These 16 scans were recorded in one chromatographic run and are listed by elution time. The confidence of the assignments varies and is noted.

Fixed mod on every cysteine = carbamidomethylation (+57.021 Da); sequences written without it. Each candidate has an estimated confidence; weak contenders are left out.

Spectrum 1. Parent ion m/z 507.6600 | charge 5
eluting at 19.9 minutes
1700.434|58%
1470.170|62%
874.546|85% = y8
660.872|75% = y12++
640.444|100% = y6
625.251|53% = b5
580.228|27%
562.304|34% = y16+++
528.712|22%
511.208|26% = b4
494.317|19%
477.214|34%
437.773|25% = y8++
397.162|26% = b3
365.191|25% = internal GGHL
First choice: CVHNNPQGGHLPDYAPHPAIVLK - 90%
Monoisotopic mass: 2533.2648 Da | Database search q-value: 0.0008 | Protein: Bifunctional nuclease 1 (BBD1, Q9FWS6) | Observed mass: 2533.264 Da

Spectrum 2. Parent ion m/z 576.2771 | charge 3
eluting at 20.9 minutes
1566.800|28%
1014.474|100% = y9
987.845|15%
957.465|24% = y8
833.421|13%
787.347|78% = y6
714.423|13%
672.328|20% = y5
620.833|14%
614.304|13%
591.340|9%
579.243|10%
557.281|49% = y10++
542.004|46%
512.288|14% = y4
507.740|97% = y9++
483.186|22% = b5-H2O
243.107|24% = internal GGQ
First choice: EGGQELVGGLDCTVHR - 90%
Monoisotopic mass: 1725.8104 Da | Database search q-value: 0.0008 | Protein: Probable pyridoxal 5'-phosphate synthase subunit PDX2 (PDX2, Q8LAD0) | Observed mass: 1725.809 Da

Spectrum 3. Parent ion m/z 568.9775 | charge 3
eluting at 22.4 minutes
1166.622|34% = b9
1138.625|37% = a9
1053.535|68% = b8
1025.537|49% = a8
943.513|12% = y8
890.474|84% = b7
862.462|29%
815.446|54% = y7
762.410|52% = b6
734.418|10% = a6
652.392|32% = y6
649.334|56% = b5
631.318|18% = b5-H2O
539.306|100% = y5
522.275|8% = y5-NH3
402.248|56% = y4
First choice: RIEYSLQYIHGIGR - 90%
Monoisotopic mass: 1703.9107 Da | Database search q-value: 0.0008 | Observed mass: 1703.911 Da

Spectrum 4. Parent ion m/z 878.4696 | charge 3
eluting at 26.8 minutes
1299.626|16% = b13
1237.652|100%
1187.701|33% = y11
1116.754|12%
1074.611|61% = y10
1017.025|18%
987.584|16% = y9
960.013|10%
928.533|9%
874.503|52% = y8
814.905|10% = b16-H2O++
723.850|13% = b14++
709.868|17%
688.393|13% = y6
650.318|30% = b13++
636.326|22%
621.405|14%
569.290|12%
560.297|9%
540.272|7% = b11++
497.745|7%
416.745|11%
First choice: SLSVKPHADGSGYFISLSVNNSILK - 90%
Monoisotopic mass: 2632.3861 Da | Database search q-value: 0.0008 | Observed mass: 2632.387 Da

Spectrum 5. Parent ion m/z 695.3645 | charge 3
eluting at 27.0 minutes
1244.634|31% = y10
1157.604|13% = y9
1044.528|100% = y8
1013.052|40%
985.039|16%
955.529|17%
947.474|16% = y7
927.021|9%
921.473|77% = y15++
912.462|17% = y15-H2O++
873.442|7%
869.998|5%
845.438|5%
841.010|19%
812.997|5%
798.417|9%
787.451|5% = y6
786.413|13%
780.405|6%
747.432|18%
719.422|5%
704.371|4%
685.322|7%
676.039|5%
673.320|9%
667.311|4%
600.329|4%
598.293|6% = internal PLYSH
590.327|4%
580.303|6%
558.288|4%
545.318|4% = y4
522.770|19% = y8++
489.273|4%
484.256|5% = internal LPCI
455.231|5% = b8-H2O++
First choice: NKPLYSHSLPCIEAWLR - 90%
Monoisotopic mass: 2083.0673 Da | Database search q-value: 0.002 | Protein: At5g52960 (MNB8.2, Q9LVV6) | Observed mass: 2083.072 Da

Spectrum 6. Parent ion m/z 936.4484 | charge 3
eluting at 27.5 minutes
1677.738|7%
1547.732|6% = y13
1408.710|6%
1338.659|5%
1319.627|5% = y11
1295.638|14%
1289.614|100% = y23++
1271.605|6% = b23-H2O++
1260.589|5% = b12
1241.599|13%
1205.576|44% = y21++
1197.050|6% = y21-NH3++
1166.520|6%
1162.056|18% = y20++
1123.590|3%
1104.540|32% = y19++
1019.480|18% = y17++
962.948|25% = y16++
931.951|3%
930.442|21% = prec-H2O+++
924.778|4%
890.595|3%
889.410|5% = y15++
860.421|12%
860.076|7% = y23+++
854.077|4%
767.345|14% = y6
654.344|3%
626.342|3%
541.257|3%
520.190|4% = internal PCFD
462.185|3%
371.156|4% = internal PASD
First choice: QTPASDGLLFTELDRPNGQPCFDTK - 90%
Monoisotopic mass: 2806.3232 Da | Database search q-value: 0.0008 | Observed mass: 2806.323 Da

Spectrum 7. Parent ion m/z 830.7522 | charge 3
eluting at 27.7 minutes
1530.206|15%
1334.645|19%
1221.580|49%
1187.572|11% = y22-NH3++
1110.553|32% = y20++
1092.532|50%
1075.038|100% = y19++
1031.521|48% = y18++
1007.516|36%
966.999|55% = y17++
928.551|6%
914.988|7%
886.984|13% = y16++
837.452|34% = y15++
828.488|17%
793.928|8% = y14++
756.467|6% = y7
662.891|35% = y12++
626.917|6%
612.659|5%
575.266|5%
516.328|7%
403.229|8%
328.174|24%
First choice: VGNASECVSFDLRPSDAINIAVR - 90%
Monoisotopic mass: 2489.2333 Da | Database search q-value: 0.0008 | Protein: Bifunctional nuclease 1 (BBD1, Q9FWS6) | Observed mass: 2489.235 Da

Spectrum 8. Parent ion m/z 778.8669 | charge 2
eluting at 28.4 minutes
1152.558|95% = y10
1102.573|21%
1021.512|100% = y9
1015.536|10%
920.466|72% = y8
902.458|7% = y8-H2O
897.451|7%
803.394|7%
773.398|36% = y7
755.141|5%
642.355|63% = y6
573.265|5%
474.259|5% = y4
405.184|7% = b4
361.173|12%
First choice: GSLM(ox)MTFMPAIGER - 90%
Monoisotopic mass: 1555.7197 Da | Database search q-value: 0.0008 | Observed mass: 1555.719 Da

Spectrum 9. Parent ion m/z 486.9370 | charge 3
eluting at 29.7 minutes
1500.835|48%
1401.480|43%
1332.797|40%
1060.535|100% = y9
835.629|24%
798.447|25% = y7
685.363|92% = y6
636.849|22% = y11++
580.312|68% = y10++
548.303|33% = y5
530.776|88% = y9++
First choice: SVIVDFIHSLNSK - 99%
Monoisotopic mass: 1457.7878 Da | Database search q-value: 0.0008 | Protein: Protein EXORDIUM-like 2 (EXL2, Q9FE06) | Observed mass: 1457.789 Da

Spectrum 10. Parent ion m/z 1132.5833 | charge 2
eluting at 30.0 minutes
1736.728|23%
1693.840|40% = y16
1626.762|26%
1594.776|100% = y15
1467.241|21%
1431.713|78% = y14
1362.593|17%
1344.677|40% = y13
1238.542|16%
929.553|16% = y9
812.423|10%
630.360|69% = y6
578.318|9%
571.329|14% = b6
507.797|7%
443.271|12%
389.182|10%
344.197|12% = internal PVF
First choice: AGVPVFVYSGDQDSVIPLTGSR - 90%
Monoisotopic mass: 2263.1485 Da | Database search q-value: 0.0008 | Protein: Serine carboxypeptidase-like 46 (SCPL46, Q8VY01) | Observed mass: 2263.152 Da

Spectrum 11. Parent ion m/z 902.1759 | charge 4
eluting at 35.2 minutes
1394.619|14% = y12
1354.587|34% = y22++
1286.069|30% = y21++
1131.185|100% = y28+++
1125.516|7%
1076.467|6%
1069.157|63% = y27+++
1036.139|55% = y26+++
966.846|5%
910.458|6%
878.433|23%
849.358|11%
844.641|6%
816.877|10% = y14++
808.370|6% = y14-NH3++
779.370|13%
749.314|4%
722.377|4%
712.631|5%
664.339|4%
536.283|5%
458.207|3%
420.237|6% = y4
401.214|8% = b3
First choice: TLWVGDLLHWMDETYLHTCFSHTNEVSSVK - 90%
Monoisotopic mass: 3604.6755 Da | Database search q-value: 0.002 | Observed mass: 3604.674 Da

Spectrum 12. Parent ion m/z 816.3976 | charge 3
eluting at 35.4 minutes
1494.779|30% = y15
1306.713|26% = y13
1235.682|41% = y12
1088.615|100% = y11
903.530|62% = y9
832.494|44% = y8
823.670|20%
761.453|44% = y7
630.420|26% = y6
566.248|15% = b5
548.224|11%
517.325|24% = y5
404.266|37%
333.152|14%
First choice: SDVYTINCGMAFGQAAMLLSLGK - 90%
Monoisotopic mass: 2446.1695 Da | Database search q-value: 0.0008 | Observed mass: 2446.171 Da

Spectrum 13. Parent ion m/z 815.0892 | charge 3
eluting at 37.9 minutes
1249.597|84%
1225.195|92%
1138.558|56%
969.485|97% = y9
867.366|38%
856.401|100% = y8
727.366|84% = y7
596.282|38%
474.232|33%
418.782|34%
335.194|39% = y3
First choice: YPNTGTEALLMGILIEGTSFTSK - 60%
Observed mass: 2442.246 Da

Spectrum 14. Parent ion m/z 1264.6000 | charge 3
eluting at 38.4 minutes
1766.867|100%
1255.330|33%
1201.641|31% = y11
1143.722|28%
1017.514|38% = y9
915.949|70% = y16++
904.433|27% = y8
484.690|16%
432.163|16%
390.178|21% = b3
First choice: NQFPTPFSFFVGSTFEGAPM(ox)EQQALLELEDTAAR - 60%
Observed mass: 3790.778 Da

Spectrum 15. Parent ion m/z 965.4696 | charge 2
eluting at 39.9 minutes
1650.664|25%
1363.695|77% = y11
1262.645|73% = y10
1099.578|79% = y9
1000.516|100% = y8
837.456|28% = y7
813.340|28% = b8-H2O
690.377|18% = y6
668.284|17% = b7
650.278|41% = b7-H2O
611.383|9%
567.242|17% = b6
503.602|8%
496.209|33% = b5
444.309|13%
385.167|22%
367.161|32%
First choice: (pyro)-QTAPDATYVYFMDLLAK - 90%
Monoisotopic mass: 1928.9230 Da | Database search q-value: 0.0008 | Observed mass: 1928.925 Da

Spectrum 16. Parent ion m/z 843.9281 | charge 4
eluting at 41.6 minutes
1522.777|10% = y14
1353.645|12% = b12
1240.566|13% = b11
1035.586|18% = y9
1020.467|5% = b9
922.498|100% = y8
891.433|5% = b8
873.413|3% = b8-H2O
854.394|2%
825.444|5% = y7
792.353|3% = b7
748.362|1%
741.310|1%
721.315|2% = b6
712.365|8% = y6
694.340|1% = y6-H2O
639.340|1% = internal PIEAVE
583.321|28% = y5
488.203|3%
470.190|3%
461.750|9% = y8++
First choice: YMSPIEAVEYGLIDGVIDGDSIIPLEPVPDR - 90%
Monoisotopic mass: 3371.6847 Da | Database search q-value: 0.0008 | Observed mass: 3371.683 Da

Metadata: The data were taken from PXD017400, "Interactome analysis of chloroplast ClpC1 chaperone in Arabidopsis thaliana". The origin of the sample is Arabidopsis thaliana. Experimental condition: material: rosette leaf, StrepTactin affinity eluate. Enzymatic digestion was performed using trypsin. Instrument for these spectra: Q Exactive.